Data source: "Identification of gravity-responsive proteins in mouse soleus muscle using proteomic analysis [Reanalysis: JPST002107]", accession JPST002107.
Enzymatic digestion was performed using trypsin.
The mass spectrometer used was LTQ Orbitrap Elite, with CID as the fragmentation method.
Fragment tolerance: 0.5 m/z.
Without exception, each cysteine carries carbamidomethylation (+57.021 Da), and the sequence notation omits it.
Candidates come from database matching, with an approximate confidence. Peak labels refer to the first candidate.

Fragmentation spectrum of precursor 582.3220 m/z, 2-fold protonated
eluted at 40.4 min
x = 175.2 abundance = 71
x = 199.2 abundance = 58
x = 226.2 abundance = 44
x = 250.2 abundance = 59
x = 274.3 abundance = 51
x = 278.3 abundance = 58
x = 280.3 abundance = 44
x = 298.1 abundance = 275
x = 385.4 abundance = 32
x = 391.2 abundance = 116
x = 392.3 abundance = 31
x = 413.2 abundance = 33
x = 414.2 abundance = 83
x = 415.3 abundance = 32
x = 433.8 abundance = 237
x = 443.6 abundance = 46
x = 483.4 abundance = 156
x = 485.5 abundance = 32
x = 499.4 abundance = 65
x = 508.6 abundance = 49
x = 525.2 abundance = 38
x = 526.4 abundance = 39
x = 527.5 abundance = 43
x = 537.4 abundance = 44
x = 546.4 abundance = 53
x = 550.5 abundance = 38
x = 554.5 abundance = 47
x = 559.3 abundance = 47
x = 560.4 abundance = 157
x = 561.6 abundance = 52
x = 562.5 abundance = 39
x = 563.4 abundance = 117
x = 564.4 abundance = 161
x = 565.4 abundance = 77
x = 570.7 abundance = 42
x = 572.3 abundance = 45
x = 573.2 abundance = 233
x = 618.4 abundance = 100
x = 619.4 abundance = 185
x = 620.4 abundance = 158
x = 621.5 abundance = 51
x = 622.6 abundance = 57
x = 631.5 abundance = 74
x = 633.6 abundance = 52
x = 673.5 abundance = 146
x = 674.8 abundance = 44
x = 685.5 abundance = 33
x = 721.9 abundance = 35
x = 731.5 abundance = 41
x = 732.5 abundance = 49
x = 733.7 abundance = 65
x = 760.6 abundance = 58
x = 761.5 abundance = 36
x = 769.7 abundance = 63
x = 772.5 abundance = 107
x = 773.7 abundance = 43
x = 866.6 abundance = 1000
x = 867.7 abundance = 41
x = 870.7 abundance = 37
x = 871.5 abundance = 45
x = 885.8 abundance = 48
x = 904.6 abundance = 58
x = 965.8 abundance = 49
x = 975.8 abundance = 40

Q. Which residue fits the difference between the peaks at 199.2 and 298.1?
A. Difference 98.9, in line with valine (V) (residue mass 99.1).

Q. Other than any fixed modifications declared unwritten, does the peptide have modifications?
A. The answer is no.

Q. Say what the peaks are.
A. 175.2 [y1+], 199.2 [b2+], 274.3 [y2+], 280.3 [b3-H2O+], 298.1 [b3+], 433.8 [y8++], 483.4 [y9++], 573.2 [precursor-H2O++], 866.6 [y8+], 867.7 [y8+ isotope]

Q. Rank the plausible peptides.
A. TPVPFGGPHVR (99%)

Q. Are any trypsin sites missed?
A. The peptide contains none.

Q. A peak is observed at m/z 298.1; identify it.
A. The ion observed at m/z 298.1 is b3+. It represents the first 3 residues (TPV), charge 1+.

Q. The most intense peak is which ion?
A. It is y8+ at m/z 866.6: the last 8 residues (PFGGPHVR), charge 1+.